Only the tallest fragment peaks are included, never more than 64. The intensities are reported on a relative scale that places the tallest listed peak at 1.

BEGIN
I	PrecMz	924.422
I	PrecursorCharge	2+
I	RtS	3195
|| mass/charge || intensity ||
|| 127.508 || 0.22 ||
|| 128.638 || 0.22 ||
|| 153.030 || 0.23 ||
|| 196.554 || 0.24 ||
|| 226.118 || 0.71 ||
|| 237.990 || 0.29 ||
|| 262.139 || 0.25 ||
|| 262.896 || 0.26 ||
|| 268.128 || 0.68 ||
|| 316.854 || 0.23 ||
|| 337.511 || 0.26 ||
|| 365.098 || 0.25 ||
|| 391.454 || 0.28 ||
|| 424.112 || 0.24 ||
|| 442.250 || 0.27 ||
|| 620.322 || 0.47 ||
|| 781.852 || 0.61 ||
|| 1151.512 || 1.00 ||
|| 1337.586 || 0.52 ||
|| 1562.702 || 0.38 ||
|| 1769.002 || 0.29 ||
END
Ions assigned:
m/z 262.139: y2
m/z 620.322: y6
m/z 1151.512: y11
m/z 1337.586: y12
m/z 1562.702: y14
m/z 781.852: y14^2+
m/z 268.128: b3-18
m/z 226.118: int(PQ)
Call: PSTPQWSSNQDGSLTDK, probability 90%
Mods: none
Explained intensity: 59%
Backbone bonds with an ion: 5 of 16
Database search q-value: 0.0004
Organism: Sparus aurata

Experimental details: Sampled organism(s): Sparus aurata. Sample details: material: liver; trial: overcrowding; time: 54 days. The peptides come from proteins digested with trypsin. Measured on Q Exactive.